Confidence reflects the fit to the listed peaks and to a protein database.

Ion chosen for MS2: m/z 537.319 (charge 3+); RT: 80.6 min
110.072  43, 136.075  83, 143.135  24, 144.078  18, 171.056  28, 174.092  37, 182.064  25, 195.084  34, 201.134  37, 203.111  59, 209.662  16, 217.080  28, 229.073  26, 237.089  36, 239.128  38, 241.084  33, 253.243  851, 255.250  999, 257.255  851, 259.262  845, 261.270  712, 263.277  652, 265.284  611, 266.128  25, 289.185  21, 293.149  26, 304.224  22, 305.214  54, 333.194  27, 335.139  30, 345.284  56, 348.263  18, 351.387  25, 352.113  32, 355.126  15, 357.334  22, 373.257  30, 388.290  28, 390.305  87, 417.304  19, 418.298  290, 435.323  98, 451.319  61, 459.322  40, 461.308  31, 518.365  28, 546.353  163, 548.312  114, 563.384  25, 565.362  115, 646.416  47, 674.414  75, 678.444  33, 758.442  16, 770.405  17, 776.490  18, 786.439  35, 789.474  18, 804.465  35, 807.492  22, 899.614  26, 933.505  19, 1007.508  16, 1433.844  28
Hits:
  (tmtpro)-LQQEELNK(tmtpro) (confidence 90%)
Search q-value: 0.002
Fragment assignments: {"intact tag": 305.214, "a1": 390.305, "b1": 418.298, "y1": 451.319, "a2": 518.365, "b2": 546.353, "y2": 565.362, "a3": 646.416, "b3": 674.414, "y3": 678.444, "y4-18": 789.474, "y4": 807.492}

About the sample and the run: The sample analysed here came from Cricetulus griseus. The sample: run type: fraction series; strain: CHO-K1 GS; material: cells; extract: tryptic peptides, high pH reversed-phase fraction; fraction: fraction 2. Proteins were digested with trypsin. For these measurements the instrument was timsTOF Pro.